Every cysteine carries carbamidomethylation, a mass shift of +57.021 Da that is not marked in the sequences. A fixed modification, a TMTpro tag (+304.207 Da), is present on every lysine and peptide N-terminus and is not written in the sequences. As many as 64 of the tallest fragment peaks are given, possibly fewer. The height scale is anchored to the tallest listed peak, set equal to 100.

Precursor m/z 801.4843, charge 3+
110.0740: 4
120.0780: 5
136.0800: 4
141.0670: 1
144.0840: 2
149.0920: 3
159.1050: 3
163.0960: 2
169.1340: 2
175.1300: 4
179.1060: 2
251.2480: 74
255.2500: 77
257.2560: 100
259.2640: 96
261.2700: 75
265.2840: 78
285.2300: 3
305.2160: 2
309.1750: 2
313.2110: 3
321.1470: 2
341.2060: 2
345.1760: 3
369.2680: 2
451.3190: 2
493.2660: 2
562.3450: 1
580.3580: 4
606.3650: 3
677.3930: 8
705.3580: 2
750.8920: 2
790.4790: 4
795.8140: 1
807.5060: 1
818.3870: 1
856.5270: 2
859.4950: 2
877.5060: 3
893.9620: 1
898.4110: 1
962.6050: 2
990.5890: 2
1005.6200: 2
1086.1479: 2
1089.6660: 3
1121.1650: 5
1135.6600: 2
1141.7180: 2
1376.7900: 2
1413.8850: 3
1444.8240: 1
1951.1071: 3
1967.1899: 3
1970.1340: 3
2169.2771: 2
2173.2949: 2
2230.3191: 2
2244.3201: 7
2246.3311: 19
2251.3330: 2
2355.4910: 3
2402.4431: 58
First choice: MGLAISLVATEKEK [0.90]
Formula: C89[13C]21H191N19[15N]6O30S
Precursor mass error: -5.2 ppm
Matched intensity: 14%
Bond coverage: 11 of 13
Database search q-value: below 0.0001
Observed mass: 2401.431 Da
Identified fragments: y1 (451.3190), b2 (493.2660), y2-H2O (562.3450), y2 (580.3580), b3 (606.3650), b4 (677.3930), b5 (790.4790), precursor-NH3^3 (795.8140), b6-H2O (859.4950), b6 (877.5060), b7 (990.5890), b8 (1089.6660), y4 (1141.7180), y13 (1967.1899), precursor (2402.4431)

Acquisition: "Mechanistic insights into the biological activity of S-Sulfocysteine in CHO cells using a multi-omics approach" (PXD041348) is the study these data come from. The biological source of the sample is Cricetulus griseus. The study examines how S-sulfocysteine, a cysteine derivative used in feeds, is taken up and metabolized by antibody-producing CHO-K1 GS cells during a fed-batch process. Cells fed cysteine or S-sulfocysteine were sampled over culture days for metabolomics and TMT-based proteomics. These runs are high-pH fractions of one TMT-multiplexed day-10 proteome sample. Sample conditions: run type: fraction series; strain: CHO-K1 GS; material: cells; extract: tryptic peptides, high pH reversed-phase fraction; fraction: fraction 4. Digestion of the proteins employed trypsin. Mass spectrometer used: timsTOF Pro.